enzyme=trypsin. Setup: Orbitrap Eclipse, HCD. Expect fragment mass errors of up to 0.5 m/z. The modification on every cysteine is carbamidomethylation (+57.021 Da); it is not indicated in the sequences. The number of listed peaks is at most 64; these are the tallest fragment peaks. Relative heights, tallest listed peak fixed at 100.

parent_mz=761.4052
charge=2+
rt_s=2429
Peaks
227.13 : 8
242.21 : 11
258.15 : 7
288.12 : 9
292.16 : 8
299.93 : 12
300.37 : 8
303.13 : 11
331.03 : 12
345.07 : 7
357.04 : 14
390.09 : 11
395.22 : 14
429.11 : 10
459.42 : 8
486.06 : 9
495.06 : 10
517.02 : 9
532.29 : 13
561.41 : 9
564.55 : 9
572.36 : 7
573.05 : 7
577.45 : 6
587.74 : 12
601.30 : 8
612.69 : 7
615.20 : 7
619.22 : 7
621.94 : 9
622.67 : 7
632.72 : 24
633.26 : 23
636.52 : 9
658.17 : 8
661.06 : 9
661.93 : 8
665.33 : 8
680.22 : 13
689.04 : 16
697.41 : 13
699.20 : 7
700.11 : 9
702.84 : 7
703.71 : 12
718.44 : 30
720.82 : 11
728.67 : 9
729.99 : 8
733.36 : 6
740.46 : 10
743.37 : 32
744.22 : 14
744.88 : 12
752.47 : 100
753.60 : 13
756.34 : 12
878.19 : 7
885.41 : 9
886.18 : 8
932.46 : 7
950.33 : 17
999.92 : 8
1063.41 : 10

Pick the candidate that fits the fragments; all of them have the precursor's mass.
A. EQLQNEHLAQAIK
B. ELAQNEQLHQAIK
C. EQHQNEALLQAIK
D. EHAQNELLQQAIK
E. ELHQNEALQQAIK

Candidate C. Matching the b and y ions to the spectrum gives 6 for A, 4 for B, 13 for C, 6 for D and 7 for E.

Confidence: confident, 99%
Interpreted peaks: 258.15 is b2 | 331.03 is y3 | 395.22 is b3 | 459.42 is y4 | 495.06 is a4 | 564.55 is y10 2+ | 572.36 is y5 | 619.22 is b5-H2O | 632.72 is y11 2+ | 752.47 is precursor-H2O 2+ | 756.34 is y7 | 885.41 is y8 | 932.46 is b8-H2O | 950.33 is b8 | 1063.41 is b9